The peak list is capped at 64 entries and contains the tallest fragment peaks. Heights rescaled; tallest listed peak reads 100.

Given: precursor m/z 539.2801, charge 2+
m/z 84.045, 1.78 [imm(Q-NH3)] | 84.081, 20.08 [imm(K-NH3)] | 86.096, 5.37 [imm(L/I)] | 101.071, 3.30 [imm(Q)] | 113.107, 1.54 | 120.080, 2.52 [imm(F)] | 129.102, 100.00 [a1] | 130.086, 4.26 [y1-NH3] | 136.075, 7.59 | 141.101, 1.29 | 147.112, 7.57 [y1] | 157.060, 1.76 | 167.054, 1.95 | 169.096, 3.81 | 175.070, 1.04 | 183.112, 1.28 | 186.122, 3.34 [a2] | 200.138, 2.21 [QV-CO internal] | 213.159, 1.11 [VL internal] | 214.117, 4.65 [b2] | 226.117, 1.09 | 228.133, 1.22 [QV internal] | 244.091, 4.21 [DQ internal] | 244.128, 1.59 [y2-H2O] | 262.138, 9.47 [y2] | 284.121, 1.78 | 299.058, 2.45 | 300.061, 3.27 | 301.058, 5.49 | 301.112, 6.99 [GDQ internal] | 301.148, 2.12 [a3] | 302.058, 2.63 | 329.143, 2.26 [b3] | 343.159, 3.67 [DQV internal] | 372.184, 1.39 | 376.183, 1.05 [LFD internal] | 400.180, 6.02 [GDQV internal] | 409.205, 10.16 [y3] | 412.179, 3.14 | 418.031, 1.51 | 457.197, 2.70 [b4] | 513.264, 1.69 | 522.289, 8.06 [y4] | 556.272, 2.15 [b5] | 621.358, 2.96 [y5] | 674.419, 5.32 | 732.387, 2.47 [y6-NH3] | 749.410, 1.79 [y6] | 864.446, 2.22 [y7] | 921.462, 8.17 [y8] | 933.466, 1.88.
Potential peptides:
1) [+57.0215]-VGDQVLFDK (prob. 0.90)
Chemical formula: C48H76N12O16
Calculated monoisotopic mass: 1076.5502 Da
Error: -4.2 ppm
Explained intensity: 82%
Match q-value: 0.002
Observed mass: 1076.546 Da
Stretches of unproven order: none

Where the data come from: The sample was prepared from Nitrospira moscoviensis. The sample: run type: fraction series; strain: M-1; genome: NZ_CP011801.1; material: cells; medium: NOB mineral salts medium with nitrite; setting: membrane bioreactor, steady state; extract: soluble protein fraction, high pH reversed-phase fractionated; fraction: high pH fraction 2. Proteins were cut into peptides with trypsin. Source instrument: Q Exactive.